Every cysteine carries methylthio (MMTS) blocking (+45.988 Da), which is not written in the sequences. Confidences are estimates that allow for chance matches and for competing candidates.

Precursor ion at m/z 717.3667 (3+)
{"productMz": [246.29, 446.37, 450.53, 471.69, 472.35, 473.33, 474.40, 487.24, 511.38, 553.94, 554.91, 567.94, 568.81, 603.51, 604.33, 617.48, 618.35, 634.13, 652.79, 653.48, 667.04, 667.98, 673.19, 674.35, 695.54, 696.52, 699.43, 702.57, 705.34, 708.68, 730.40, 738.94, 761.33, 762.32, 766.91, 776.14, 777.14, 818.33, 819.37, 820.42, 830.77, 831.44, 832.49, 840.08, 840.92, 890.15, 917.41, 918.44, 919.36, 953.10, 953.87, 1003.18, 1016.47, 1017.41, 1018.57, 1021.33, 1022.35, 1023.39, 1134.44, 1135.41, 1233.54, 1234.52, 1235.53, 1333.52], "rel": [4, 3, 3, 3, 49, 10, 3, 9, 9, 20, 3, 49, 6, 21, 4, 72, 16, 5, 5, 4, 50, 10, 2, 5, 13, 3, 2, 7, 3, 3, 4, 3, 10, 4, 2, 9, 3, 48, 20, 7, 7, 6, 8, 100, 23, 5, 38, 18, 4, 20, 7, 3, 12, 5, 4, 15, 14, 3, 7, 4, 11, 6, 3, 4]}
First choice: (pyro)-QIFDLFHHIVVGSSDPEVK, probability 99%
Mods: cyclisation to pyroglutamate on the N-terminus
Theoretical neutral mass: 2149.0844 Da
Precursor mass error: -2.9 ppm
Explained intensity: 74%
Backbone bonds with an ion: 12 of 18
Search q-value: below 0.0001
Protein's organism: Bemisia tabaci
Labelled peaks:
y4: 472.35
y4 13C: 473.33
b4: 487.24
b8++: 511.38
b9++: 567.94
b10++: 617.48
b11++: 667.04
y6: 674.35
b12++: 695.54
y13++: 702.57
b13++: 738.94
y7: 761.33
y7 13C: 762.32
y14-H2O++: 766.91
y14++: 776.14
y8: 818.33
y8 13C: 819.37
y15++: 832.49
b15++: 840.08
y16++: 890.15
y9: 917.41
y9 13C: 918.44
b17++: 953.10
y10: 1016.47
y10 13C: 1017.41
b8: 1021.33
b9: 1134.44
b9 13C: 1135.41
b10: 1233.54
b10 13C: 1234.52

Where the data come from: In terms of species, the sample is from Bemisia tabaci. Sample conditions: material: whole adult insects; medium: cotton seedlings. Digest: trypsin. Data were collected on LTQ Orbitrap Velos. Fragment m/z values are accurate only to about 0.5.